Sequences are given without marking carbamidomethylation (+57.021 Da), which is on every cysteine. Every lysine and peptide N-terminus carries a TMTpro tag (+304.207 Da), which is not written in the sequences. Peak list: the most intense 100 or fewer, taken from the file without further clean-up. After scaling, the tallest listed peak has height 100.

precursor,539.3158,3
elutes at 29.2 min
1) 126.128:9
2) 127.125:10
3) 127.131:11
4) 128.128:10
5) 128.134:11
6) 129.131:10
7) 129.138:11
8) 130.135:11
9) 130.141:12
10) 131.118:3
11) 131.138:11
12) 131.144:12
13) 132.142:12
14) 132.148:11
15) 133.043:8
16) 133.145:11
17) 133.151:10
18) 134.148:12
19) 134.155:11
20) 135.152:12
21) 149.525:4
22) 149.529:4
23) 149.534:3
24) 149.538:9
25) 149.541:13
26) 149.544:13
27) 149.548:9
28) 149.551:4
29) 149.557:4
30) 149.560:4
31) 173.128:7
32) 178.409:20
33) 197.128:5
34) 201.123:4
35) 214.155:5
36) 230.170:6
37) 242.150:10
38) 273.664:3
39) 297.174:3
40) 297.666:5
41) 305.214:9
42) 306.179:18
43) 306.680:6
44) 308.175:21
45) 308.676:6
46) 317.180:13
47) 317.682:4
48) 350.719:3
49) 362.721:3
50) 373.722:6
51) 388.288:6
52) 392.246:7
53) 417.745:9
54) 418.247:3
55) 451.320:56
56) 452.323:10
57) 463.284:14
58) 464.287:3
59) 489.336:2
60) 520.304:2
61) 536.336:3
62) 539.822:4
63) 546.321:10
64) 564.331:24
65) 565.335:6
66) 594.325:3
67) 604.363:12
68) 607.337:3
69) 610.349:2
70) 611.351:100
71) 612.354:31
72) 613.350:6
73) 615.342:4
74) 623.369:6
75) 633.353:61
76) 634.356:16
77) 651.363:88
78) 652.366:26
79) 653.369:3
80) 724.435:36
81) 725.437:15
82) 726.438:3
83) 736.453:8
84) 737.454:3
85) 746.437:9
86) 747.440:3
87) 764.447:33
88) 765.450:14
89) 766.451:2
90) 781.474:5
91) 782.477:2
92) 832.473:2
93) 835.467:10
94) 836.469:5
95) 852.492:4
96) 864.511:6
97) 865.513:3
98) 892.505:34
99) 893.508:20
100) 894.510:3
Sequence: SATSLQICK
Estimated confidence: 99%
Alternatives: -
Modified residues: only the fixed ones; Formula: C57[13C]14H124N14[15N]4O21S; Cleavages seen: 8 of 8; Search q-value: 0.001; Protein match: Leucine-rich repeat-containing protein 47 (LRRC47, Q8N1G4); Protein positions: 485-493; Neutral mass: 1614.926 Da; Termini: one end was not made by the enzyme
Marked peaks: 126.128 (tag reporter), 127.125 (tag reporter), 127.131 (tag reporter), 128.128 (tag reporter), 128.134 (tag reporter), 129.131 (tag reporter), 129.138 (tag reporter), 130.135 (tag reporter), 130.141 (tag reporter), 131.138 (tag reporter), 131.144 (tag reporter), 132.142 (tag reporter), 132.148 (tag reporter), 133.043 (Imm-C(cam)), 133.145 (tag reporter), 133.151 (tag reporter), 134.148 (tag reporter), 134.155 (tag reporter), 135.152 (tag reporter), 173.128 (internal SL-CO), 201.123 (internal SL), 214.155 (internal LQ-CO), 242.150 (internal LQ), 297.666 (y_2-NH3++), 305.214 (tag ion), 306.179 (y_2++), 306.680 (y_2++ 13C), 362.721 (y_3++), 392.246 (b_1), 451.320 (y_1), 452.323 (y_1 13C), 463.284 (b_2), 464.287 (b_2 13C), 536.336 (a_3), 546.321 (b_3-H2O), 564.331 (b_3), 565.335 (b_3 13C), 594.325 (y_2-NH3), 611.351 (y_2), 612.354 (y_2 13C), 623.369 (a_4), 633.353 (b_4-H2O), 634.356 (b_4-H2O 13C), 651.363 (b_4), 652.366 (b_4 13C), 653.369 (b_4 13C2), 724.435 (y_3), 725.437 (y_3 13C), 726.438 (y_3 13C2), 736.453 (a_5), 737.454 (a_5 13C), 746.437 (b_5-H2O), 747.440 (b_5-H2O 13C), 764.447 (b_5), 765.450 (b_5 13C), 766.451 (b_5 13C2), 835.467 (y_4-NH3), 836.469 (y_4-NH3 13C), 852.492 (y_4), 864.511 (a_6), 865.513 (a_6 13C), 892.505 (b_6), 893.508 (b_6 13C), 894.510 (b_6 13C2)

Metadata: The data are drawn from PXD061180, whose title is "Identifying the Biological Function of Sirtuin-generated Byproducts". This one is from Homo sapiens. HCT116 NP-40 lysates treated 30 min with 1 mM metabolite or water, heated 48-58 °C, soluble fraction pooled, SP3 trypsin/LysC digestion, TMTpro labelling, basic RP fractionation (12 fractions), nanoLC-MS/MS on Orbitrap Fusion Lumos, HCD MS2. Conditions of this sample: strain: HCT116; material: cell lysate; extract: soluble fraction after 48-58 °C heat gradient; multiplexed treatments: water control, O-acetyl-ADP-ribose, ADP-ribose, nicotinamide, NAD, AMP (1 mM each). The peptides result from digestion with trypsin. Instrument: Orbitrap Fusion Lumos (fragmentation by HCD).